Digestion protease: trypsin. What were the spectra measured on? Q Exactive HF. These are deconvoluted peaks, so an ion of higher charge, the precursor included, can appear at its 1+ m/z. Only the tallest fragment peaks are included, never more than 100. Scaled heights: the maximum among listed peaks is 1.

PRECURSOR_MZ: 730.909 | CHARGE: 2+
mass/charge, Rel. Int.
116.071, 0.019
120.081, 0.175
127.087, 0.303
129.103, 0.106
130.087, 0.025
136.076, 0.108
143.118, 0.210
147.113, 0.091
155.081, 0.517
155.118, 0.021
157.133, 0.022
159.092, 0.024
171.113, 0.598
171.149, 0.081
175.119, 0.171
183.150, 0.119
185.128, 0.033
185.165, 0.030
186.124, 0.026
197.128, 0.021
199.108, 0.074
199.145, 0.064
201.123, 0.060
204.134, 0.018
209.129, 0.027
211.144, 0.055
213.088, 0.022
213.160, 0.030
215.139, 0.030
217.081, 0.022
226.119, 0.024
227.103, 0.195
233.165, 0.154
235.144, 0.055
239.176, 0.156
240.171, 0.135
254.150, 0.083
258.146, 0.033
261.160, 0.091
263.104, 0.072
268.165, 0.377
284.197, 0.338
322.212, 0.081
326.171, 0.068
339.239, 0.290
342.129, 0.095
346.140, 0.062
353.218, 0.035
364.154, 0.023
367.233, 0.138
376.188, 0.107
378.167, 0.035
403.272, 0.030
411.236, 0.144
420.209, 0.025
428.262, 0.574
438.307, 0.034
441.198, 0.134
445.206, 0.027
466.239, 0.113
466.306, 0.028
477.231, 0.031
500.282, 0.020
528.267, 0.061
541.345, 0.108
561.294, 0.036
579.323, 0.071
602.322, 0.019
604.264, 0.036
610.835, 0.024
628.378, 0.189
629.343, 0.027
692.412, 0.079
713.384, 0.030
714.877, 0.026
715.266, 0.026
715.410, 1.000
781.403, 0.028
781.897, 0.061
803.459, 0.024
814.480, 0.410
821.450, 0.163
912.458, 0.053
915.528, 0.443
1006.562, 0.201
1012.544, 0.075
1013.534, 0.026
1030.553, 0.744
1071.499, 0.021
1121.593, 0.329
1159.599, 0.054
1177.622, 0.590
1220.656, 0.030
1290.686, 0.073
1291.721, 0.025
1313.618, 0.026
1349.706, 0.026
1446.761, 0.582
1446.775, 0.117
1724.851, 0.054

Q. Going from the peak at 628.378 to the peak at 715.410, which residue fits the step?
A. Observed difference: 87.032. Matching residue: serine (S). Residue mass: 87.032.

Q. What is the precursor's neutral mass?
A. 1459.803 Da, from (m/z − 1.00728) × 2.

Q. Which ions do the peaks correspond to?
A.
120.081: imm(F)
127.087: int(PG-CO)
143.118: a2
155.081: int(PG)
157.133: int(AL-CO)
171.113: b2
175.119: y1
183.150: int(LP-CO)
185.128: int(AL)
201.123: int(TV)
211.144: int(LP)
217.081: int(DT)
233.165: int(LF-CO)
254.150: int(PGV)
261.160: int(LF)
263.104: int(FD)
268.165: int(LPG)
284.197: b3
367.233: int(LPGV)
376.188: int(LFD)
411.236: y4-NH3
428.262: y4
477.231: int(LFDT)
541.345: y5
628.378: y6
715.410: y7
814.480: y8
915.528: y9
1012.544: y10-H2O
1013.534: y10-NH3
1030.553: y10
1177.622: y11

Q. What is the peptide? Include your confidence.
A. VALFDTVSSLPGVR
Probability correct: 0.99